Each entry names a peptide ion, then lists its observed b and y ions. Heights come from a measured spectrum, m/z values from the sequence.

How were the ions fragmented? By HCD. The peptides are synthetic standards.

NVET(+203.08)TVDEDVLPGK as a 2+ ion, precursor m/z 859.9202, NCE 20
(214.119,210) b2
(301.187,999) y3
(343.161,100) b3
(414.271,170) y4
(513.340,20) y5
(628.366,30) y6
(757.409,40) y7
(872.436,180) y8
(971.504,100) y9
(1072.552,100) y10
(1376.679,20) y11
(1418.653,20) b11
(1505.722,20) y12

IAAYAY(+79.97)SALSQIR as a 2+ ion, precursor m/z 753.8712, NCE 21
(175.119,390) y1
(185.128,240) b2
(256.166,390) b3
(288.203,160) y2
(416.262,180) y3
(419.229,240) b4
(490.266,220) b5
(503.294,739) y4
(544.760,60) y9^2
(616.378,280) y5
(626.292,999) y10^2
(661.811,969) y11^2
(687.415,180) y6
(697.329,220) y12^2
(733.296,180) b6
(774.447,310) y7
(820.328,130) b7
(891.365,250) b8
(1004.449,430) b9
(1017.477,529) y8
(1088.514,859) y9
(1219.539,50) b11
(1251.577,340) y10
(1322.614,160) y11
(1332.624,230) b12

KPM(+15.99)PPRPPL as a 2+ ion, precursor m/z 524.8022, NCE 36
(226.155,100) b2
(229.155,40) y2
(326.207,130) y3
(338.711,170) y6^2
(373.190,50) b3
(412.228,30) y7^2
(460.755,200) y8^2
(482.309,30) y4
(579.361,120) y5
(676.414,999) y6
(723.397,20) b6
(823.449,150) y7
(920.502,200) y8

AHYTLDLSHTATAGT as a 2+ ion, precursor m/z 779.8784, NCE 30
(120.066,20) y1
(177.087,20) y2
(209.103,999) b2
(349.172,20) y4
(372.167,360) b3
(420.209,10) y5
(473.214,80) b4
(519.754,40) b9^2
(521.257,10) y6
(570.278,110) b10^2
(586.298,30) b5
(605.796,80) b11^2
(656.320,120) b12^2
(658.315,60) y7
(691.839,40) b13^2
(701.325,60) b6
(720.349,70) b14^2
(744.360,40) y14^2
(745.348,50) y8
(814.409,30) b7
(858.432,40) y9
(901.441,30) b8
(973.458,50) y10
(1038.500,10) b9
(1086.543,60) y11
(1139.548,30) b10
(1187.590,100) y12
(1210.585,20) b11
(1350.654,150) y13

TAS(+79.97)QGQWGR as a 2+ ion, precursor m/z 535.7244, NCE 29
(173.092,450) b2
(175.119,120) y1
(232.140,340) y2
(418.220,470) y3
(546.278,480) y4
(603.300,999) y5
(731.358,260) y6
(898.357,400) y7